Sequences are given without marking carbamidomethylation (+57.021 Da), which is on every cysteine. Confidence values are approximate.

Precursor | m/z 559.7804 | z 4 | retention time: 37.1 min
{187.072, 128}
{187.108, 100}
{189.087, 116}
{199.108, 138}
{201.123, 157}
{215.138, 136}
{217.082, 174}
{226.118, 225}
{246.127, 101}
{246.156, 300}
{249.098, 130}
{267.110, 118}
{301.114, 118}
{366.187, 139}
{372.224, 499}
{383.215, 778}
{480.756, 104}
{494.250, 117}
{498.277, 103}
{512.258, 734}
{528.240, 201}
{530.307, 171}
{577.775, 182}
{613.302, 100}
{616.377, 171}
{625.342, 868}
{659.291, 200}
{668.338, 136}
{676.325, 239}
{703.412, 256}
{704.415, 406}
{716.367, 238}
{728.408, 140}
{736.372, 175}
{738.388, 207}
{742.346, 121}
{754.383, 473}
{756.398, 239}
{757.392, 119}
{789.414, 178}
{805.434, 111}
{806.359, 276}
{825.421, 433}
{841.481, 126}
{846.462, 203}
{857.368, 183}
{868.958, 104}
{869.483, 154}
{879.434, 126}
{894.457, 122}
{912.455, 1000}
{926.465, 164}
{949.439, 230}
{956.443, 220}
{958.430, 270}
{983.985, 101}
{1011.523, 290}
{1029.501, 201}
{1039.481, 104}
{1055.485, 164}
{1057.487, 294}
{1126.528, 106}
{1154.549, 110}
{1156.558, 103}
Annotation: y2 +AR 246.156, y3 +H 383.215, y4 +E 512.258, y5 +L 625.342, y6 +E 754.383, y7 +A 825.421, y8 +S 912.455, y9 +V 1011.523, y16++ 868.958, y17++ +D 926.465, y18++ +D 983.985, b10 1055.485, b10++ 528.240, y3-NH3 366.187, y4-H2O 494.250, y6-H2O 736.372, VS internal 187.108, TD-CO internal 189.087, PT internal 199.108, TD internal 217.082, EH-H2O internal 249.098, EH internal 267.110
ID: APTDDEVNRGAVVSAELEHAR
Confidence: near certain, 98%
Molecular formula: C92H150N30O35
Intensity explained: 47%
Bonds covered: 12 of 20
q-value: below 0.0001
Source protein: Guanine nucleotide-binding protein subunit beta-like protein (LMXM_07_1080, E9ALC7)
Neutral mass: 2235.092 Da
Residues whose order the peaks leave open: A1-T3, E6-G10, A11-V12, A20-R21

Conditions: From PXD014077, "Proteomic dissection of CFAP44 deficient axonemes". Sample from Leishmania mexicana MHOM/GT/2001/U1103. Recorded for this sample: strain: MHOM/GT/2001/U1103 Cas9 T7; material: flagellar skeletons (axonemes) of promastigotes; genotype: parental (Cas9 T7); extract: detergent- and salt-insoluble flagellar skeleton fraction. The sample was digested using trypsin. Tandem mass spectra were obtained on Q Exactive by means of HCD fragmentation.